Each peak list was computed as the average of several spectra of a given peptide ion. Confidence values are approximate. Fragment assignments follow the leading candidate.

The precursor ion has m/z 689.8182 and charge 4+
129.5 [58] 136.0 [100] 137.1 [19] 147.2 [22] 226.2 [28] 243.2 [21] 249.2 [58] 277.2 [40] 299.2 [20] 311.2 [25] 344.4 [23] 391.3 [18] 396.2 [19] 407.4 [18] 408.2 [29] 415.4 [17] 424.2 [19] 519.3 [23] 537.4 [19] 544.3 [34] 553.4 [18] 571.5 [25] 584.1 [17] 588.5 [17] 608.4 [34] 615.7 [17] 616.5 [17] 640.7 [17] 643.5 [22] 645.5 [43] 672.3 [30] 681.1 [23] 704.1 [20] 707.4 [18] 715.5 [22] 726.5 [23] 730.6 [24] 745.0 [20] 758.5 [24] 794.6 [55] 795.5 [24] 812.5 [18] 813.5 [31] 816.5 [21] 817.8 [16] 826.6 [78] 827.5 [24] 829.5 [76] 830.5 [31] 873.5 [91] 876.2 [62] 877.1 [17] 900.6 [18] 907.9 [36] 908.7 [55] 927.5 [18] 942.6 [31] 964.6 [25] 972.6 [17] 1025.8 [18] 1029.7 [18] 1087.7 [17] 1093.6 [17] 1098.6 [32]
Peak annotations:
  147.2 y1 +K
  408.2 y3 +NM(ox)
  537.4 y4 +E
  608.4 y5 +A
  707.4 y6 +V
  964.6 y8 +QE
  1093.6 y9 +E
  745.0 y12++ +EEH
  826.6 y13++ +Y
  907.9 y14++ +Y
  643.5 y15+++ +I
  277.2 b2 +FE
  391.3 b3 +N
  519.3 b4 +K
  715.5 b6 +PV
  829.5 b7 +N
  415.4 b7++
  942.6 b8 +I
  553.4 b9++ +Y
  1025.8 b16++
  812.5 b7-NH3
  249.2 a2
  136.0 imm. Y
  830.5 b7 13C
Leading candidate: FENKPVNIYYEEHEQEVAENM(ox)K
Est. probability: 0.99
Chemical formula: C121H178N30O42S | Matched intensity: 42% | Bonds covered: 15 of 21

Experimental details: Sample from Zea mays. For these spectra the fragmentation method was HCD. Fragment m/z values are accurate only to about 0.5.